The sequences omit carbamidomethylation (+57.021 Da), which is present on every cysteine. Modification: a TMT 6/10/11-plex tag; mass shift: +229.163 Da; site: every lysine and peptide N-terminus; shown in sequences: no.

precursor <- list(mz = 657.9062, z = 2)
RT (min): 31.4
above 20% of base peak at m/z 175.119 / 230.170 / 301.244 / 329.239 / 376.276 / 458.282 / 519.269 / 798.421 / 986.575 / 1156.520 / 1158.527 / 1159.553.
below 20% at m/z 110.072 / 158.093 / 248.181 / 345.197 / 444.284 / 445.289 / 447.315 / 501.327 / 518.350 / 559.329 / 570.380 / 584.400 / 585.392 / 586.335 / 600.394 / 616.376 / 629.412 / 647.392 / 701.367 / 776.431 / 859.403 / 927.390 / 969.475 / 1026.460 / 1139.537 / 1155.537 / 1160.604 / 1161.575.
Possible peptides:
1. VPIEEAAK: secure, 99%
Formula: C54[13C]8H105N11[15N]2O17 | Precursor mass error: +1.4 ppm | Share of listed intensity explained: 46% | Bond coverage: 6 of 7 | Residues whose order the peaks leave open: P2-I3
Identified fragments: 230.170 -> cleaved tag, 329.239 -> b1, 986.575 -> y7, 301.244 -> a1, 376.276 -> y1, 776.431 -> y5, 501.327 -> y3-NH3, 518.350 -> y3, 447.315 -> y2, 647.392 -> y4

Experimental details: Sample origin: Rattus norvegicus. Experimental condition: material: adenohypophysis; multiplexed conditions: negative control and GnRH (gonadorelin) treated. The digestion used trypsin. Spectra were acquired by HCD fragmentation; the instrument was Q Exactive HF.